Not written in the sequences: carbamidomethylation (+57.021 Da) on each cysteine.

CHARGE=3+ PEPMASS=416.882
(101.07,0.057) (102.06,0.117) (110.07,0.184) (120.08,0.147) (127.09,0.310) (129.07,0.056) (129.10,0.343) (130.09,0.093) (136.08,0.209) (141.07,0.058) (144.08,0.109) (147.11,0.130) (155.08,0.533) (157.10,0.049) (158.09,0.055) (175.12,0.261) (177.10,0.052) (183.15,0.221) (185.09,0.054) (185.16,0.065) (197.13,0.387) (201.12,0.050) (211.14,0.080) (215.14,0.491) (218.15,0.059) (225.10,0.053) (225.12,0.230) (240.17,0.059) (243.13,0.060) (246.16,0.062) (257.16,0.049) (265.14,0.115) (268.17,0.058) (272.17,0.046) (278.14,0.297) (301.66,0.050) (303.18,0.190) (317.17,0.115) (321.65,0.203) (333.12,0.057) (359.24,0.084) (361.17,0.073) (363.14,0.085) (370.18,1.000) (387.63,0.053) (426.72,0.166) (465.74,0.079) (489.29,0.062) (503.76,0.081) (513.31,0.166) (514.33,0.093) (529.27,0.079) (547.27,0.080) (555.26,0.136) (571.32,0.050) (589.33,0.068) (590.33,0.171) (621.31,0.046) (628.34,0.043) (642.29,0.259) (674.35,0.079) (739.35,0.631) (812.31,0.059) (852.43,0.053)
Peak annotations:
| m/z | ion |
|---|---|
| 175.12 | y1 |
| 303.18 | y3 |
| 555.26 | y5 |
| 278.14 | y5 2+ |
| 642.29 | y6 |
| 321.65 | y6 2+ |
| 739.35 | y7 |
| 370.18 | y7 2+ |
| 852.43 | y8 |
| 426.72 | y8 2+ |
| 317.17 | y9 3+ |
| 503.76 | y10 2+ |
| 243.13 | b2 |
| 158.09 | y1-NH3 |
| 361.17 | y7-H2O 2+ |
| 225.12 | b2-H2O |
| 102.06 | a1 |
| 215.14 | a2 |
| 101.07 | internal-AG-CO |
| 127.09 | internal-GP-CO |
| 129.07 | internal-AG |
| 155.08 | internal-GP |
| 157.10 | internal-PS-CO |
| 183.15 | internal-PL-CO |
| 185.09 | internal-PS |
| 211.14 | internal-PL |
| 225.10 | internal-SH |
| 268.17 | internal-LGP |
| 110.07 | H immonium |
Sequences that fit:
1. ELGPLPSHDAGR | confident
Formula: C53H85N17O18
Monoisotopic mass: 1247.6258 Da
Cleavages seen: 8 of 11
Neutral mass: 1247.624 Da
Order taken from the database: E1-L2, H8-D9, A10-G11

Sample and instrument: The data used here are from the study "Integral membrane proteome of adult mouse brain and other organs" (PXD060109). Sampled organism(s): Mus musculus. Experimental condition: genotype: wild type; material: skeletal muscle; extract: integral membrane fraction (carbonate-extracted); time: adult. The protease here was trypsin.